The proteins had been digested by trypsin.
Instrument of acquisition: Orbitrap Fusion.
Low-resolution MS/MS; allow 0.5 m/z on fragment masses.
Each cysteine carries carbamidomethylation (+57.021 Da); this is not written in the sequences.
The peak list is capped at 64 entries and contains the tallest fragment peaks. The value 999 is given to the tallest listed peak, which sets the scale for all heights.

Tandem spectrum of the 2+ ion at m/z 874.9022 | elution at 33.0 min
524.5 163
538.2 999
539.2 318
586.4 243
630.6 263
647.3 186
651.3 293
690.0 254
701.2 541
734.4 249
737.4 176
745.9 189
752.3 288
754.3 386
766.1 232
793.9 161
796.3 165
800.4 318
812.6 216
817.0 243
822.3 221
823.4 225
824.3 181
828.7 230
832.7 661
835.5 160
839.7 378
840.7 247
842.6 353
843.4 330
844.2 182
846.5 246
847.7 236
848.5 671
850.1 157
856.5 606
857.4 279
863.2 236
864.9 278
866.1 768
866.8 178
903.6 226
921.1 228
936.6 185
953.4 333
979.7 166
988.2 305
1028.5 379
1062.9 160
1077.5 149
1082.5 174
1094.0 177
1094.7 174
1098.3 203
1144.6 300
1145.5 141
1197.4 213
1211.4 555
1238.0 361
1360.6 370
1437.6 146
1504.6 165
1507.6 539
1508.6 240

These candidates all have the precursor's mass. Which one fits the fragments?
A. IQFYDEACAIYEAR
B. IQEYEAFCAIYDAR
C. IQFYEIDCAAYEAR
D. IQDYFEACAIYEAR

The answer is A. Series b and y, matched ions: 11 for A, 5 for B, 7 for C and 9 for D.

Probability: 99%
Fragment annotation:
- y4, 538.2
- y4 iso1, 539.2
- y5, 651.3
- y12(2+), 754.3
- b6, 796.3
- precursor-H2O(2+), 866.1
- y8, 953.4
- y9, 1082.5
- b9, 1098.3
- y10, 1197.4
- b10, 1211.4
- y11, 1360.6
- y12, 1507.6
- y12 iso1, 1508.6